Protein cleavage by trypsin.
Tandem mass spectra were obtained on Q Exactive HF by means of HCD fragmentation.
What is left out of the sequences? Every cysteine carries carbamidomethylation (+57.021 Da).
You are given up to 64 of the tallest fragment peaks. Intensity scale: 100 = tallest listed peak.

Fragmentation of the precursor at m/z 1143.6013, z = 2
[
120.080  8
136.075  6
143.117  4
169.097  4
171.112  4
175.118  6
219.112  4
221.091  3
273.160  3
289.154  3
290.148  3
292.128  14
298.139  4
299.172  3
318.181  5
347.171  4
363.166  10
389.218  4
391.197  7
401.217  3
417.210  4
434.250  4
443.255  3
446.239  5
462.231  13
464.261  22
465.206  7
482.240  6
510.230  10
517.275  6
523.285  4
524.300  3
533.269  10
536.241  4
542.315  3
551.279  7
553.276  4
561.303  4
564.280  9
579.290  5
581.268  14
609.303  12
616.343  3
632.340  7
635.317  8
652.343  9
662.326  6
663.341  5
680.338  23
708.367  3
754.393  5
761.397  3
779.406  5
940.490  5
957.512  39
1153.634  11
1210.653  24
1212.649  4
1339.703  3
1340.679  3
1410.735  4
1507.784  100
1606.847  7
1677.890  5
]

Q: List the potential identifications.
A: {"VAFAGYAVPAEGPVPPAIDFAAR": "firm"}

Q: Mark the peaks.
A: 120.080 = imm(F) | 136.075 = imm(Y) | 143.117 = a2 | 169.097 = PA internal | 171.112 = b2 | 175.118 = y1 | 219.112 = AF internal | 221.091 = GY internal | 290.148 = AFA internal | 292.128 = AGY internal | 298.139 = PAE internal | 318.181 = b3 | 347.171 = AFAG internal | 363.166 = AGYA internal | 389.218 = b4 | 391.197 = GYAV internal | 446.239 = b5 | 464.261 = y4 | 551.279 = PAEGPV internal | 579.290 = y5 | 609.303 = b6 | 652.343 = a7 | 662.326 = b7-H2O | 680.338 = b7 | 754.393 = y15 2+ | 761.397 = b8-H2O | 779.406 = b8 | 940.490 = y9-NH3 | 957.512 = y9 | 1153.634 = y11 | 1210.653 = y12 | 1339.703 = y13 | 1410.735 = y14 | 1507.784 = y15 | 1606.847 = y16 | 1677.890 = y17